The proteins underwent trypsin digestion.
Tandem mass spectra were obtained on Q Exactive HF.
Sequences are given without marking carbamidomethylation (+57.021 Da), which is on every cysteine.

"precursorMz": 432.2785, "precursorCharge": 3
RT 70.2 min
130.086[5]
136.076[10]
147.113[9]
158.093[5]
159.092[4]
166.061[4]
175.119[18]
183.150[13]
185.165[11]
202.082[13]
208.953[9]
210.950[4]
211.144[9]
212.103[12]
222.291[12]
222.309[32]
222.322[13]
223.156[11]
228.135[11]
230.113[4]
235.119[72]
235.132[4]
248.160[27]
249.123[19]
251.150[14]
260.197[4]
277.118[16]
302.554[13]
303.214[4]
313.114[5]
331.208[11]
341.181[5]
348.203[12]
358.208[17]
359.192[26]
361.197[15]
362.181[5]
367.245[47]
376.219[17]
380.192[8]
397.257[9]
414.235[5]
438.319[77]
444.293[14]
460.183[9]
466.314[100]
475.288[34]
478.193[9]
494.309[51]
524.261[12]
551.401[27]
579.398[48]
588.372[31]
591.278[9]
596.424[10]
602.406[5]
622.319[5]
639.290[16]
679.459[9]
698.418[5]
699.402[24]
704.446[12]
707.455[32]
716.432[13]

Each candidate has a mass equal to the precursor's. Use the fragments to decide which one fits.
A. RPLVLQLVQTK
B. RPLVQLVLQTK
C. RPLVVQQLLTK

Select A (RPLVLQLVQTK).

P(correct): 99%
Peak annotations: {"130.09": "y1-NH3", "147.11": "y1", "175.12": "b3-H2O^2+", "183.15": "internal PL-CO", "211.14": "internal PL", "212.10": "internal QT-H2O", "228.14": "internal VQ", "230.11": "internal QT", "248.16": "y2", "358.21": "y3-H2O", "359.19": "y3-NH3", "367.25": "b3", "376.22": "y3", "438.32": "a4", "466.31": "b4", "475.29": "y4", "551.40": "a5", "579.40": "b5", "588.37": "y5", "679.46": "a6", "698.42": "y6-H2O", "699.40": "y6-NH3", "707.46": "b6", "716.43": "y6"}
Looks chimeric with: FESNIPIPHIK, charge 3, m/z 432.24; its peaks: y2 260.20, b2 277.12, y3 397.26, b4 478.19, y4 494.31, b5 591.28, y6 704.45